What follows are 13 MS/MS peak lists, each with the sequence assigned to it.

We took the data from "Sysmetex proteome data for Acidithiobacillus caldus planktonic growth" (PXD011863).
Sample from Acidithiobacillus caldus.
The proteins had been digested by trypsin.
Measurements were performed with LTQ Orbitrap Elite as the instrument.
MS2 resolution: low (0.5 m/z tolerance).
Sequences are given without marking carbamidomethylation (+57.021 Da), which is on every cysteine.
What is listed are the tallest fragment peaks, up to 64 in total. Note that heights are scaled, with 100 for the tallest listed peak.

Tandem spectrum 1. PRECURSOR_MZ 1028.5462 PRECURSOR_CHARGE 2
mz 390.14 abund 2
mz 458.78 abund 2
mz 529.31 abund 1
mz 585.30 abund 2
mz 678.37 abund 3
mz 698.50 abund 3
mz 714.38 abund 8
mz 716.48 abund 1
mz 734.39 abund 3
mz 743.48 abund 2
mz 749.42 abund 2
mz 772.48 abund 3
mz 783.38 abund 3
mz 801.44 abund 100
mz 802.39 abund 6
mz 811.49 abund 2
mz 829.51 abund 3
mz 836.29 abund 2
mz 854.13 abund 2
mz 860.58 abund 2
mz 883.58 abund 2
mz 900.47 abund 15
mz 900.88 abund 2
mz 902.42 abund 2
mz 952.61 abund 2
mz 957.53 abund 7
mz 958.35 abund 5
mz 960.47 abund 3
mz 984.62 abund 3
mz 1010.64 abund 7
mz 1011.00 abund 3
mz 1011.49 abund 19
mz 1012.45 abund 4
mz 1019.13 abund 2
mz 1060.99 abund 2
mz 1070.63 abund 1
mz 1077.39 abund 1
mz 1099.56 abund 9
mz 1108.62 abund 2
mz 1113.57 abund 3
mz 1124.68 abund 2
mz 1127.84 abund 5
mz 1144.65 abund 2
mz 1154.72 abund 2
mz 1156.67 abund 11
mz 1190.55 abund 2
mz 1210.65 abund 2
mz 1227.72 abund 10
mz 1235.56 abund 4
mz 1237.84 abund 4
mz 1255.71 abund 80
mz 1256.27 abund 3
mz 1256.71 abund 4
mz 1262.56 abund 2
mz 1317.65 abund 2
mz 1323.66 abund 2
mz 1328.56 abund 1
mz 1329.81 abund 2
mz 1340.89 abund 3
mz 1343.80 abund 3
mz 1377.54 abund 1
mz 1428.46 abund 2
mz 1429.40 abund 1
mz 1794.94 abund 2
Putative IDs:
1. VITALSMLQAQVPQWQDK (99%)
Modifications: none | Share of listed intensity explained: 71% | Cleavages seen: 5 of 17 | Protein match: Glutathione S-transferase (BAE27_13120, A0A1E7YJX6) | Protein positions: 130-147
Annotated peaks:
- 801.44: y6+
- 900.47: y7+
- 1099.56: y9+
- 829.51: b8+
- 957.53: b9+
- 1156.67: b11+
- 1255.71: b12+
- 1794.94: b16+
- 783.38: y6-H2O+
- 883.58: y7-NH3+
- 698.50: b7-H2O+
- 811.49: b8-H2O+
- 1237.84: b12-H2O+
- 1011.49: y8-NH3+ or b10-NH3+
- 1227.72: y10+ or a12+
- 802.39: y6+ isotope
- 958.35: b9+ isotope

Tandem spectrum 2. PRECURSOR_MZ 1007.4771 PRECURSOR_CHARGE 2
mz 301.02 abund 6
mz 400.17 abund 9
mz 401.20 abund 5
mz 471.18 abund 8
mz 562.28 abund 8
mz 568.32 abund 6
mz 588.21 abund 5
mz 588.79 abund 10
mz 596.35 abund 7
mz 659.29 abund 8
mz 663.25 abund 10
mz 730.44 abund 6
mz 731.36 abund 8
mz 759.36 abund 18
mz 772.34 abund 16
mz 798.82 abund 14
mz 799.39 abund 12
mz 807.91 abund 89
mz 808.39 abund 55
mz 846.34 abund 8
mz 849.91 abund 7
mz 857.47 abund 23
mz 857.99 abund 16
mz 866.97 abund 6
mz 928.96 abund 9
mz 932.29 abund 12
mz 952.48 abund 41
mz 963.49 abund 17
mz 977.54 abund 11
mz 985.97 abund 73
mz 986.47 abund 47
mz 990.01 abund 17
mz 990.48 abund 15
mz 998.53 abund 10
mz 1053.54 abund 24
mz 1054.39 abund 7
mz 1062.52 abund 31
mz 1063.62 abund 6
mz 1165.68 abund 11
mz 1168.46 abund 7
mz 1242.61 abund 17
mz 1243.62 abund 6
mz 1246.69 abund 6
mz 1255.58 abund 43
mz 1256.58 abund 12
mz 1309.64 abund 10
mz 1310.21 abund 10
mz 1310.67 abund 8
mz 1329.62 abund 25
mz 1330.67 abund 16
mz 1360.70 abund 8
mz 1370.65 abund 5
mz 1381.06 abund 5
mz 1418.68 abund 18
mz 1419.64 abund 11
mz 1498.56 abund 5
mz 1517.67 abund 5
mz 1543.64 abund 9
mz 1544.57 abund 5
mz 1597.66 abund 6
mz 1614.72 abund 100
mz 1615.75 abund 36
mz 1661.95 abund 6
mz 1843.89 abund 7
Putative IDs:
1. GGWVPVYSDTPQQQFPHA (99%)
Modifications: none | Share of listed intensity explained: 51% | Cleavages seen: 9 of 17 | Protein match: Acireductone dioxygenase (mtnD, A0A1E7YZA1) | Protein positions: 165-182
Annotated peaks:
- 471.18: y4+
- 952.48: y8+
- 1053.54: y9+
- 1168.46: y10+
- 1255.58: y11+
- 1418.68: y12+
- 1517.67: y13+
- 1614.72: y14+
- 807.91: y14++
- 857.47: y15++
- 301.02: b3+
- 400.17: b4+
- 596.35: b6+
- 759.36: b7+
- 846.34: b8+
- 1062.52: b10+
- 1543.64: b14+
- 1597.66: y14-NH3+
- 568.32: a6+
- 731.36: a7+
- 998.53: prec-H2O++
- 1054.39: y9+ isotope
- 1063.62: b10+ isotope
- 1256.58: y11+ isotope
- 1419.64: y12+ isotope
- 1544.57: b14+ isotope
- 1615.75: y14+ isotope

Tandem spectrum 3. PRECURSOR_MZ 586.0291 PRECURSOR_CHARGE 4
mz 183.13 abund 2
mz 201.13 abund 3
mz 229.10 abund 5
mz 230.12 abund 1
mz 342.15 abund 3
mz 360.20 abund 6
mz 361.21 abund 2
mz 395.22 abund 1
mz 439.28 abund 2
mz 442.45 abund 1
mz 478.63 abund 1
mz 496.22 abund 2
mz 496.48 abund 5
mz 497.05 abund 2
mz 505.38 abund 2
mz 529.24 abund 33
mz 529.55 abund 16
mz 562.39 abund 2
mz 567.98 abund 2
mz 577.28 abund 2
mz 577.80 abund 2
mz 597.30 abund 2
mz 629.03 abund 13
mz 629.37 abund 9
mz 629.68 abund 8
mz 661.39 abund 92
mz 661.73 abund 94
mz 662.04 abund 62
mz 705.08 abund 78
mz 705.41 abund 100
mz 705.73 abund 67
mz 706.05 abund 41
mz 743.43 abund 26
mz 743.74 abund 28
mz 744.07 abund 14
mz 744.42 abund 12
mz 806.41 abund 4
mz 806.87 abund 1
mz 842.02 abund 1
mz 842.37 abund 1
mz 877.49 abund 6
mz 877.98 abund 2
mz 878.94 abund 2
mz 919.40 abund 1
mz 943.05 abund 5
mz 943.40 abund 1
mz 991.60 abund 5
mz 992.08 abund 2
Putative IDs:
1. IDMPMAAAAHEVESVLHDGGYK (90%)
Modifications: none | Share of listed intensity explained: 35% | Cleavages seen: 6 of 21
Annotated peaks:
- 806.41: y15++
- 877.49: y17++
- 943.05: y18++
- 629.03: y18+++
- 661.73: y19+++
- 705.41: y20+++
- 743.74: y21+++
- 229.10: b2+
- 360.20: b3+
- 342.15: b3-H2O+
- 201.13: a2+
- 361.21: b3+ isotope

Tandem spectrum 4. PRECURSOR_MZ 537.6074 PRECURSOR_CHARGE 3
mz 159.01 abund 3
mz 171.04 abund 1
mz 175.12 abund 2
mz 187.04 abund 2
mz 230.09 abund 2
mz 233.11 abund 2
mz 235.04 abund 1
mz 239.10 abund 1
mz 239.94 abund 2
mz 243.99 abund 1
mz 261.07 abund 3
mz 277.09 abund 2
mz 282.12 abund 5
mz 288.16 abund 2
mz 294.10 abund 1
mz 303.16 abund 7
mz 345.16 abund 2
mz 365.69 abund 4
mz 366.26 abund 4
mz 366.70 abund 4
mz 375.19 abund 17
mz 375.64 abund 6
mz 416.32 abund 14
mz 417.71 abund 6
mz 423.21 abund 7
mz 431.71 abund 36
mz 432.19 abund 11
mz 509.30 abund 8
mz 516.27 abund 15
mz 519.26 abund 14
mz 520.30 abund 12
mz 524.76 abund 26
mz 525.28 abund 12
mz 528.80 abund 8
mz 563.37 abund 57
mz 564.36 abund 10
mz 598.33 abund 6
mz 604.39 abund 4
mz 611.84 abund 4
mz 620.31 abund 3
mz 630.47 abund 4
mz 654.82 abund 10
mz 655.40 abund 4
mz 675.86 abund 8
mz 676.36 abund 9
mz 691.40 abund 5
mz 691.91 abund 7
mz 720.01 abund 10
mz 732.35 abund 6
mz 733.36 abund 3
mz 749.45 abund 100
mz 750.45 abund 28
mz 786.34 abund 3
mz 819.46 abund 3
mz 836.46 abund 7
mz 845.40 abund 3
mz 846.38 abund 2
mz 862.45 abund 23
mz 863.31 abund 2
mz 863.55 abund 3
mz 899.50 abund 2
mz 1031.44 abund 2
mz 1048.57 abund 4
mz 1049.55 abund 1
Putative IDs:
1. TQFSGNNLWFIQR (99%)
Modifications: none | Share of listed intensity explained: 61% | Cleavages seen: 6 of 12
Annotated peaks:
- 175.12: y1+
- 303.16: y2+
- 416.32: y3+
- 563.37: y4+
- 749.45: y5+
- 691.40: y11++
- 230.09: b2+
- 1048.57: b9+
- 524.76: b9++
- 598.33: b10++
- 654.82: b11++
- 375.19: b7++ or y5++
- 431.71: b8++ or y6++
- 862.45: b8+ or y6+
- 159.01: immonium W
- 564.36: y4+ isotope
- 750.45: y5+ isotope
- 1049.55: b9+ isotope

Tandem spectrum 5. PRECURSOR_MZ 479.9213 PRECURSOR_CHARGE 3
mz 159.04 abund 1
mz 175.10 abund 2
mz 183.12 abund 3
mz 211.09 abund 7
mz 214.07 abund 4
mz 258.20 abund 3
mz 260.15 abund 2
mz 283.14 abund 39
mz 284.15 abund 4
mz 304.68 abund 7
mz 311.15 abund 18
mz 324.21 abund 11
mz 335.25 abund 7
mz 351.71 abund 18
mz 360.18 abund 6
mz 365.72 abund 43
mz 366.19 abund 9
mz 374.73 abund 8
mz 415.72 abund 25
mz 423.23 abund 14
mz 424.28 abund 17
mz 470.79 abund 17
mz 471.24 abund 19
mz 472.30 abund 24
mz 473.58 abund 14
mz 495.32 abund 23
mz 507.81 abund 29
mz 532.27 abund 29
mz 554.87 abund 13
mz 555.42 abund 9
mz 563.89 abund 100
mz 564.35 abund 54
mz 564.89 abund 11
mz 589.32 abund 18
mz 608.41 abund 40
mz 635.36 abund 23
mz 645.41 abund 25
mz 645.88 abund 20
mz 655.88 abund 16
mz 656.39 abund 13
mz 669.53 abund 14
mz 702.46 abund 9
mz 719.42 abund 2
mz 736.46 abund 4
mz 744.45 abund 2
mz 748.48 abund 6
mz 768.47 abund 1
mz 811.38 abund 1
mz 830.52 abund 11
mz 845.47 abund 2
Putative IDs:
1. RMVSDLQLAYNK (99%)
Modifications: none | Share of listed intensity explained: 29% | Cleavages seen: 4 of 11 | Protein match: ATP synthase gamma chain (atpG, A0A1E7YWP7) | Protein positions: 257-268
Annotated peaks:
- 424.28: y3+
- 495.32: y4+
- 608.41: y5+
- 304.68: y5++
- 736.46: y6+
- 702.46: b6+
- 351.71: b6++
- 830.52: b7+
- 415.72: b7++
- 472.30: b8++
- 507.81: b9++
- 719.42: y6-NH3+
- 260.15: a2+
- 589.32: b5+ or b10++

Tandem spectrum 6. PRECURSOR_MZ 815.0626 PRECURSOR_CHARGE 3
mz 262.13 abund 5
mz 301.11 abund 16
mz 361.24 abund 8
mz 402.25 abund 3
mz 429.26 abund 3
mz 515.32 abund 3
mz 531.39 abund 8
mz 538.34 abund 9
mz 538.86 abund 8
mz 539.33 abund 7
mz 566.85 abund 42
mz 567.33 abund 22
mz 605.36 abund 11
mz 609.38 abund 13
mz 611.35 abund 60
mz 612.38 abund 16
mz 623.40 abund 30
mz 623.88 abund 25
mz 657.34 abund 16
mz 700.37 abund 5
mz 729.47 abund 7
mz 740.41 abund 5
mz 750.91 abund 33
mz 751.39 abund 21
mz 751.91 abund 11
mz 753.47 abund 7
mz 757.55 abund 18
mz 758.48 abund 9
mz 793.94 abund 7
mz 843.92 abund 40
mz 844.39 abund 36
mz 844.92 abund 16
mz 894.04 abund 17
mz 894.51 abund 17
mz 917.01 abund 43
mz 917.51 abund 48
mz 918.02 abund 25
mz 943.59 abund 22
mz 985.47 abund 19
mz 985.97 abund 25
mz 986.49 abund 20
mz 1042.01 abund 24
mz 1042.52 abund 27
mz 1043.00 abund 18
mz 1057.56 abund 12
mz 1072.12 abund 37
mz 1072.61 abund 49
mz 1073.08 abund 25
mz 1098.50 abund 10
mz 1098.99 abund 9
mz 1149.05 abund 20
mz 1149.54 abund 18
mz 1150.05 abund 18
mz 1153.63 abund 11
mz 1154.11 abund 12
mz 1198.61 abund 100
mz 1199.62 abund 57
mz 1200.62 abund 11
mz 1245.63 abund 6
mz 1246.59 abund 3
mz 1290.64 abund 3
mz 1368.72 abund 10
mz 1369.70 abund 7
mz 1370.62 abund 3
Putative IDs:
1. (-17.03)-QREVDERQEMTDADILGIVDK (99%)
Modifications: cyclisation to pyroglutamate on the N-terminus | Share of listed intensity explained: 27% | Cleavages seen: 9 of 20
Annotated peaks:
- 262.13: y2+
- 361.24: y3+
- 531.39: y5+
- 757.55: y7+
- 943.59: y9+
- 1290.64: y12+
- 917.01: y16++
- 611.35: b5+
- 1153.63: b9+
- 750.91: b12++
- 843.92: b14++
- 985.47: b17++
- 1042.01: b18++
- 1149.05: b20++
- 612.38: b5+ isotope
- 758.48: y7+ isotope

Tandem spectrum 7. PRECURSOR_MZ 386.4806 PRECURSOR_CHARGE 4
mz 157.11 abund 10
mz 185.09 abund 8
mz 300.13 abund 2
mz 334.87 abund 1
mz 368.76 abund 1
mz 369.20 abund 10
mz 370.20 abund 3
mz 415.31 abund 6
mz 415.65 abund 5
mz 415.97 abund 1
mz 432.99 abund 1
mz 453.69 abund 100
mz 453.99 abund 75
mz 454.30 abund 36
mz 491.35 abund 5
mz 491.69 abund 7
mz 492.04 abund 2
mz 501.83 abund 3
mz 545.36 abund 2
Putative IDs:
1. ALDLKPGDRVLFAK (90%)
Modifications: none | Share of listed intensity explained: 47% | Cleavages seen: 4 of 13 | Protein match: Co-chaperonin GroES (groES, A0A1E7YR33) | Protein positions: 56-69
Annotated peaks:
- 501.83: y9++
- 415.31: y11+++
- 491.35: y13+++
- 185.09: b2+
- 157.11: a2+
- 453.69: y8++ or y12+++

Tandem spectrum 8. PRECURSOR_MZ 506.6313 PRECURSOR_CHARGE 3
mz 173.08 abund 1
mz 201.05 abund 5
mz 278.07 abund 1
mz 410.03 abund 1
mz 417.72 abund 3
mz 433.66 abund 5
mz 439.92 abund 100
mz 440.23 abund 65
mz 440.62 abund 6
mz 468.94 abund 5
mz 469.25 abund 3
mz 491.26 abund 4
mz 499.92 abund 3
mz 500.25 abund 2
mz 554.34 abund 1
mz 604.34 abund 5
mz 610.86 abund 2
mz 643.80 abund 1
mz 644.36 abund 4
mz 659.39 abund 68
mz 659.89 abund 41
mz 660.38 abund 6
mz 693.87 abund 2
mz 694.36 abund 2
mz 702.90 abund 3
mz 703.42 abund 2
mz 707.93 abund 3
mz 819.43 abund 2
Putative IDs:
1. ISPLSNLHITPGIR (90%)
Modifications: none | Share of listed intensity explained: 52% | Cleavages seen: 2 of 13
Annotated peaks:
- 659.39: y12++
- 439.92: y12+++
- 702.90: y13++
- 469.25: y13+++
- 201.05: b2+
- 693.87: y13-H2O++

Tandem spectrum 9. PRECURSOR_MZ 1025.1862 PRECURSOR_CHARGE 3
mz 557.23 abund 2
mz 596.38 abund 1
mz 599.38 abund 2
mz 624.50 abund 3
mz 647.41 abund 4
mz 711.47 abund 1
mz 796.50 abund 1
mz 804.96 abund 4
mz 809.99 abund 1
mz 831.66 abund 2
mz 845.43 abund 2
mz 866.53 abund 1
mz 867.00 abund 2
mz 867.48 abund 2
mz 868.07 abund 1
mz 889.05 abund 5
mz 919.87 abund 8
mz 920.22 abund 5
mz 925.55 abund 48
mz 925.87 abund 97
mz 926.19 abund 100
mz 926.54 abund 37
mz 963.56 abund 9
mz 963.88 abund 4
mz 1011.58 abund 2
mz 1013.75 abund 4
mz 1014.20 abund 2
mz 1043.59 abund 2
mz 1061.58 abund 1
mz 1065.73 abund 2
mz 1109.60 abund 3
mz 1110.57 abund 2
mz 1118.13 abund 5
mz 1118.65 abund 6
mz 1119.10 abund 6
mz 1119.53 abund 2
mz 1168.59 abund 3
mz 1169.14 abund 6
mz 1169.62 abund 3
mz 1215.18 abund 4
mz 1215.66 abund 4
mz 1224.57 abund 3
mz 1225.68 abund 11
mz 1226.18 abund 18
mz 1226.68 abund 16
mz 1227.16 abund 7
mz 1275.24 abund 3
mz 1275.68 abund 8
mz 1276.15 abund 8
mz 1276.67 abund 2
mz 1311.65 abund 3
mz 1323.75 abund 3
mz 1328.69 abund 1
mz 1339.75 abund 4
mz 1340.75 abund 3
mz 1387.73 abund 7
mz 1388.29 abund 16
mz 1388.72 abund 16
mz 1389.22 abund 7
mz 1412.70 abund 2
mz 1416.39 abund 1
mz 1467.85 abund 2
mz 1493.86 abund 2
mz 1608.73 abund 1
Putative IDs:
1. GEIPGAVNTGMGDVSPAVAHGIVVMDAVANPK (90%)
Modifications: none | Share of listed intensity explained: 28% | Cleavages seen: 8 of 31 | Protein match: TetH (tetH, A4ZV25) | Protein positions: 325-356
Annotated peaks:
- 845.43: y8+
- 1043.59: y10+
- 1118.13: y23++
- 1168.59: y24++
- 1225.68: y25++
- 1275.24: y26++
- 1387.73: y29++
- 925.87: y29+++
- 963.56: y30+++
- 624.50: b7+
- 919.87: y29-H2O+++ or y29-NH3+++

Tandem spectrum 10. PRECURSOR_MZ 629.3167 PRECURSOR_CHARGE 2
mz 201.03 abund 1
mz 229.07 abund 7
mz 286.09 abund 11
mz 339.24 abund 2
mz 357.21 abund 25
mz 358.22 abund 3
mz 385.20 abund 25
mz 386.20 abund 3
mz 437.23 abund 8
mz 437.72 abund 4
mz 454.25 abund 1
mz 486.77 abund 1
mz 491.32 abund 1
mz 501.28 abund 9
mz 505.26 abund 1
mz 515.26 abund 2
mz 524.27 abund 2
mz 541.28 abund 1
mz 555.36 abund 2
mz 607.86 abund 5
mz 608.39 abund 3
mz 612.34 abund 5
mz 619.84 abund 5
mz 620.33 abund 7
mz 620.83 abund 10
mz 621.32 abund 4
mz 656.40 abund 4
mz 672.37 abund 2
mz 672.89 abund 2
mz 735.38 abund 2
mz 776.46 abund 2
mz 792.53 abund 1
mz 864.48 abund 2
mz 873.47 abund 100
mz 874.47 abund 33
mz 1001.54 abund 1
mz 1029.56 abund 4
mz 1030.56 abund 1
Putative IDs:
1. VEGVPGEVQMGR (90%)
Modifications: none | Share of listed intensity explained: 75% | Cleavages seen: 4 of 11 | Protein match: Chaperone protein ClpB (clpB, A0A1E7YLA4) | Protein positions: 74-85
Annotated peaks:
- 776.46: y7+
- 873.47: y8+
- 437.23: y8++
- 1029.56: y10+
- 229.07: b2+
- 286.09: b3+
- 385.20: b4+
- 357.21: a4+
- 620.33: prec-H2O++
- 386.20: b4+ isotope
- 874.47: y8+ isotope
- 1030.56: y10+ isotope

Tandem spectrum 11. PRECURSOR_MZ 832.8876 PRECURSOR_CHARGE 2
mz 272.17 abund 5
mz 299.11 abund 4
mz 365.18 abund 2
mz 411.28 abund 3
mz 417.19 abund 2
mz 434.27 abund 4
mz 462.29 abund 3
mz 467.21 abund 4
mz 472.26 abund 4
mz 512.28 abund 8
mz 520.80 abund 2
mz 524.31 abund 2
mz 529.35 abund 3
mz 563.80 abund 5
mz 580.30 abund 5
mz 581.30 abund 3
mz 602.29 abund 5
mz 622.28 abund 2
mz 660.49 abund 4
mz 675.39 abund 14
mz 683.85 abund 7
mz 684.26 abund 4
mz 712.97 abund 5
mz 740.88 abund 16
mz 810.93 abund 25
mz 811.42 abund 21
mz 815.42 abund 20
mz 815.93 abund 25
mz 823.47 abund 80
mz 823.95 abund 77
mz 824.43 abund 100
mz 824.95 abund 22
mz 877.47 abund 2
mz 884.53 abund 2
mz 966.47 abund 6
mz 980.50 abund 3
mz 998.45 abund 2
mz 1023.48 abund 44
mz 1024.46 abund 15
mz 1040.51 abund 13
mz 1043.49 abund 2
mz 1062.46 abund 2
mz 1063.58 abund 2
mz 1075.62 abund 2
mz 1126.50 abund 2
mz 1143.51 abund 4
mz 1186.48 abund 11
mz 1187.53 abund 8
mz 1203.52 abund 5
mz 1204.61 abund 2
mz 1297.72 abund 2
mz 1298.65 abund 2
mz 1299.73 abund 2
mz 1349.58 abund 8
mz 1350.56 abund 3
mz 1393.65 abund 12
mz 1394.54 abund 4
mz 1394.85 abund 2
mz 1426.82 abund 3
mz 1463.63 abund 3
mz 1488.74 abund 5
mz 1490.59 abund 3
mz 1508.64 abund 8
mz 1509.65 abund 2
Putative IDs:
1. IANYYGCMYTRPR (99%)
Modifications: only the fixed ones | Share of listed intensity explained: 55% | Cleavages seen: 8 of 12
Annotated peaks:
- 272.17: y2+
- 529.35: y4+
- 823.47: y6+
- 1040.51: y8+
- 520.80: y8++
- 1203.52: y9+
- 602.29: y9++
- 683.85: y10++
- 740.88: y11++
- 299.11: b3+
- 462.29: b4+
- 1393.65: b11+
- 1490.59: b12+
- 411.28: y3-NH3+
- 512.28: y4-NH3+
- 675.39: y5-NH3+
- 966.47: y7-NH3+
- 1023.48: y8-NH3+
- 1186.48: y9-NH3+
- 1349.58: y10-NH3+
- 1463.63: y11-NH3+
- 434.27: a4+
- 823.95: prec-H2O++
- 1024.46: y8-NH3+ isotope
- 1187.53: y9-NH3+ isotope
- 1204.61: y9+ isotope
- 1350.56: y10-NH3+ isotope
- 1394.54: b11+ isotope

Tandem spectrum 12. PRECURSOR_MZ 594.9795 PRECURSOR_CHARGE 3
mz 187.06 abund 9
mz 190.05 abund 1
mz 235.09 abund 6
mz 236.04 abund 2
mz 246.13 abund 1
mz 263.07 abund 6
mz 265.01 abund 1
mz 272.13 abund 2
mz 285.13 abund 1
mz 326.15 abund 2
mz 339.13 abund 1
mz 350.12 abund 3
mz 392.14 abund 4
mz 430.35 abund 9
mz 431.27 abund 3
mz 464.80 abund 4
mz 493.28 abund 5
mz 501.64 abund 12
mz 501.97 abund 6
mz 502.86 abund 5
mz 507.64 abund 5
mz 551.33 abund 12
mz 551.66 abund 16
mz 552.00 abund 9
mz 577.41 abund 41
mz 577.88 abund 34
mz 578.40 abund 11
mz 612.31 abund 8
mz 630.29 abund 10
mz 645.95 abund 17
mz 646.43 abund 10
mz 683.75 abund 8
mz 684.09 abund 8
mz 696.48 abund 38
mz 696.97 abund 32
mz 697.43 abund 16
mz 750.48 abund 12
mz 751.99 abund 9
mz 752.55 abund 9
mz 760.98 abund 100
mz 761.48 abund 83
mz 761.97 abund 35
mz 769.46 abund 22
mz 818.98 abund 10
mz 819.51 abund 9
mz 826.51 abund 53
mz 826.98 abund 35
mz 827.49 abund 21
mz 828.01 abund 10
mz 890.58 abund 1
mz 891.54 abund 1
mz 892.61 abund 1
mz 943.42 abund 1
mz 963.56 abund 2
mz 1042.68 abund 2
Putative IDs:
1. MMETHPERVIEIAVK (99%)
Modifications: none | Share of listed intensity explained: 46% | Cleavages seen: 8 of 14 | Protein match: Large ribosomal subunit protein uL13 (rplM, A0A1E7YR85) | Protein positions: 92-106
Annotated peaks:
- 430.35: y4+
- 577.41: y10++
- 645.95: y11++
- 696.48: y12++
- 760.98: y13++
- 826.51: y14++
- 551.66: y14+++
- 263.07: b2+
- 392.14: b3+
- 493.28: b4+
- 630.29: b5+
- 769.46: b13++
- 818.98: b14++
- 751.99: y13-H2O++
- 612.31: b5-H2O+
- 235.09: a2+
- 431.27: y4+ isotope

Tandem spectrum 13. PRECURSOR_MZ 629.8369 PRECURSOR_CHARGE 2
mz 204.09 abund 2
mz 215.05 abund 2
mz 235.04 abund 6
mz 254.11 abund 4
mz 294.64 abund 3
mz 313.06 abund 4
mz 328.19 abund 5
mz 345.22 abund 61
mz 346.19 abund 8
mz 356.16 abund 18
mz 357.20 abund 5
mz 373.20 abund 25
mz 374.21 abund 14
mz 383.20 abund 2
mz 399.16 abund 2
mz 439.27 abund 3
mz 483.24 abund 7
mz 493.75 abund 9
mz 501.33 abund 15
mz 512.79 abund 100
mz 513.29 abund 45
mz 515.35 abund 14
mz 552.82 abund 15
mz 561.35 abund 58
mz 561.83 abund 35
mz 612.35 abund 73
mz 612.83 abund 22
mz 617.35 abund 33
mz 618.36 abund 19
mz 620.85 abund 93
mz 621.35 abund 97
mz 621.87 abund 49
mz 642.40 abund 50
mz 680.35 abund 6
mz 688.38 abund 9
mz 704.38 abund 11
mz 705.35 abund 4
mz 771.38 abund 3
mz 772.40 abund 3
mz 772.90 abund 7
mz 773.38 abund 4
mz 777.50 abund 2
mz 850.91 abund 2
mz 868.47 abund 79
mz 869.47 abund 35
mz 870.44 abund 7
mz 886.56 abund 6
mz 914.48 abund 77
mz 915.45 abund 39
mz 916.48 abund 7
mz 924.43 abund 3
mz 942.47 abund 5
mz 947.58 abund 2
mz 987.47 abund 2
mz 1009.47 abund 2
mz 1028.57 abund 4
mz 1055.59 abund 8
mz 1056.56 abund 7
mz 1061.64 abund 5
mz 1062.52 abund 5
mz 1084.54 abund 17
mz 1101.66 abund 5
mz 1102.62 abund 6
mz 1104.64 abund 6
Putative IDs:
1. HPRPEAPEIGR (99%)
Modifications: none | Share of listed intensity explained: 55% | Cleavages seen: 8 of 10 | Protein match: Uncharacterized protein (BAE27_07920, A0A1E7YMT3) | Protein positions: 126-136
Annotated peaks:
- 345.22: y3+
- 642.40: y6+
- 771.38: y7+
- 868.47: y8+
- 512.79: y9++
- 561.35: y10++
- 235.04: b2+
- 617.35: b5+
- 688.38: b6+
- 914.48: b8+
- 1084.54: b10+
- 215.05: y2-NH3+
- 328.19: y3-NH3+
- 1104.64: y10-NH3+
- 373.20: b3-H2O+
- 1009.47: b9-H2O+
- 886.56: a8+
- 620.85: prec-H2O++
- 869.47: y8+ isotope
- 915.45: b8+ isotope